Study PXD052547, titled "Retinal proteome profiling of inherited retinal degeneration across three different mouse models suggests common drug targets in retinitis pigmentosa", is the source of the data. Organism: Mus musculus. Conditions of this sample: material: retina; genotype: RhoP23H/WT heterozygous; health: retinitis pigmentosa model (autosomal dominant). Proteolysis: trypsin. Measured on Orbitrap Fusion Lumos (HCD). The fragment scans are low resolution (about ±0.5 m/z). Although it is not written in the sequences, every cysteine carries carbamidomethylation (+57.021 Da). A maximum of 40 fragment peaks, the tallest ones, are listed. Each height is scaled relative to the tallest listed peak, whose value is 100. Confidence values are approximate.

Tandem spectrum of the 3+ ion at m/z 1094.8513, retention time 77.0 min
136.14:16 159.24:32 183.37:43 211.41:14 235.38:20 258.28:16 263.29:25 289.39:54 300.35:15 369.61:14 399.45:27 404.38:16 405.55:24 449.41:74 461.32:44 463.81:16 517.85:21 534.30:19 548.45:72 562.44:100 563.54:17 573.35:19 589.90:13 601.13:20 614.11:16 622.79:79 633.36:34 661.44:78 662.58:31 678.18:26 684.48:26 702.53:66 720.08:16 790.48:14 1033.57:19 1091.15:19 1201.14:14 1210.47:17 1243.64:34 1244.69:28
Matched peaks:
mz,ion
289.39,y2 +NR
404.38,y3 +D
461.32,y4 +G
548.45,y5 +S
1033.57,y9
1243.64,y11 +PI
622.79,y11 2+
263.29,b2 +YV
449.41,b3 +W
562.44,b4 +L
661.44,b5 +V
1210.47,b9
235.38,a2
136.14,Y immonium
159.24,W immonium
563.54,b4 isotope
662.58,b5 isotope
1244.69,y11 isotope
Candidates:
  YVWLVYEQEQPLSCDEPILSNK(carb)SGDNR (unlikely)
Precursor neutral mass: 3281.532 Da